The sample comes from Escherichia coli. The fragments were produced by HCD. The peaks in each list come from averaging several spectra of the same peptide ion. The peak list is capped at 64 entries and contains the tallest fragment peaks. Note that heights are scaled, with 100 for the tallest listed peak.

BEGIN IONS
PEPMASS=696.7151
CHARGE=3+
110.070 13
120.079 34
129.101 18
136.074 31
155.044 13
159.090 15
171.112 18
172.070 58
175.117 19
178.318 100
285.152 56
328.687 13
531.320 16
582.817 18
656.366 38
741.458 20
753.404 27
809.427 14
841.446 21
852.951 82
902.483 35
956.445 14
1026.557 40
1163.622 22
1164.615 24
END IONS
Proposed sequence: GNLVAQSLAAHGNNPLAATLR (fairly high)
Formula: C89H150N30O28
Monoisotopic mass: 2087.1236 Da
Bond coverage: 9 of 20
Protein match: tRNA(Met) cytidine acetyltransferase TmcA (tmcA, P76562)
Residues: 434-454
Residues the ladder does not order: G1-N2, A5-Q6, S7-A10, G12-N14, P15-L16, A17-L20
Identified fragments: imm(H) 110.07, b(2)-17 155.04, VA internal 171.11, b(2) 172.07, y(1) 175.12, b(3) 285.15, y(5) 531.32, y(7) 741.46, y(15)^2 753.40, y(17)^2 852.95, y(18)^2 902.48, y(10) 1026.56, y(11) 1163.62, y(11)+i 1164.62